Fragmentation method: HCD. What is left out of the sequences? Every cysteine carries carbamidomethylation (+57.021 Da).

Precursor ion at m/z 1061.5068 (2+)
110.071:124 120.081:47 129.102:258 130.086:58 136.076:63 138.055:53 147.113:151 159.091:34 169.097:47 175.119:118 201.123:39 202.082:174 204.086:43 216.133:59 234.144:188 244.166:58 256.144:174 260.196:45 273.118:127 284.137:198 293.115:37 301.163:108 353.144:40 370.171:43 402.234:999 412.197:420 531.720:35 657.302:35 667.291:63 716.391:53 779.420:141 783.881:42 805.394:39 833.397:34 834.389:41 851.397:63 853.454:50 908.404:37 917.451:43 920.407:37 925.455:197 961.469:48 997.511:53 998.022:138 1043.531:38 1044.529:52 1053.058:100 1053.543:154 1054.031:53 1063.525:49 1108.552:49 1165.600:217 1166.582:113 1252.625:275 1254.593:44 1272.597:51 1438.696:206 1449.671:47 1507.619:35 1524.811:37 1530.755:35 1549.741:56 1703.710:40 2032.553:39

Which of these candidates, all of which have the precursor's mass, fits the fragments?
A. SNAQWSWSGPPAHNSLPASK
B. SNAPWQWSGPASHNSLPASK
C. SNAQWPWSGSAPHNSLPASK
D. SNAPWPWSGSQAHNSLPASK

It's B: SNAPWQWSGPASHNSLPASK.

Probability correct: 99%
Annotated peaks: [(110.071, "immonium H"), (129.102, "y1-H2O"), (130.086, "y1-NH3"), (147.113, "y1"), (159.091, "immonium W"), (169.097, "internal-AP"), (201.123, "internal-SL"), (202.082, "b2"), (216.133, "y2-H2O"), (234.144, "y2"), (256.144, "internal-PW-CO"), (273.118, "b3"), (284.137, "internal-PW"), (353.144, "b4-NH3"), (370.171, "b4"), (402.234, "y4"), (412.197, "internal-PWQ"), (716.391, "y7"), (783.881, "y15 2+"), (853.454, "y8"), (925.455, "y17 2+"), (1165.600, "y12"), (1252.625, "y13"), (1438.696, "y14"), (1549.741, "y15-NH3")]